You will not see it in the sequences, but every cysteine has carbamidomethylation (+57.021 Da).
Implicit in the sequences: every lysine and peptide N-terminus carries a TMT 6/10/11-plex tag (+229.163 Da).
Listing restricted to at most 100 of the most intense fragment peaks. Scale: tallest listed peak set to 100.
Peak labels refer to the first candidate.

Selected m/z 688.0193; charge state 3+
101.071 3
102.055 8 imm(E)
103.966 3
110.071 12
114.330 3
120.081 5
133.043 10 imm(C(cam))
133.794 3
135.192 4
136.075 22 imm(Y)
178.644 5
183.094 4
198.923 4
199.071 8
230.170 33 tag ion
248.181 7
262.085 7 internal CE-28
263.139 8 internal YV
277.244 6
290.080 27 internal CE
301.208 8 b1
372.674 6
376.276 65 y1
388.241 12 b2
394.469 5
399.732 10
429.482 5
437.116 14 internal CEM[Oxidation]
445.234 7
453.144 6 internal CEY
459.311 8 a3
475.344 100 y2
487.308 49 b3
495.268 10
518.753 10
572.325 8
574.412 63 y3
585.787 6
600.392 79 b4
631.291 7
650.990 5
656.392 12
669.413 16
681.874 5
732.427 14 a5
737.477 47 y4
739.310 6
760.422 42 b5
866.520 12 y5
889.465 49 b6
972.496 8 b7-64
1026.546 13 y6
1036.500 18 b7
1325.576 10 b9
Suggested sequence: ASVLCEM[Oxidation]CEYVVK
Confidence: 0.99
Modifications: oxidation on M7 | Elemental formula: C83[13C]8H150N18[15N]2O27S3 | Monoisotopic mass: 2061.0351 Da | Error: +0.5 ppm | Explained intensity: 80% | Bond coverage: 12 of 12 | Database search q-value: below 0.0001 | From protein: Prosaposin (PSAP, A0ABI7YHN0) | Residues: 358-370 | Protein's organism: Felis catus | Stretches of unproven order: none

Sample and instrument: The specimen is from Felis catus. Sample details: material: kidney medulla. The digesting enzyme was trypsin. Run on Orbitrap Fusion Lumos.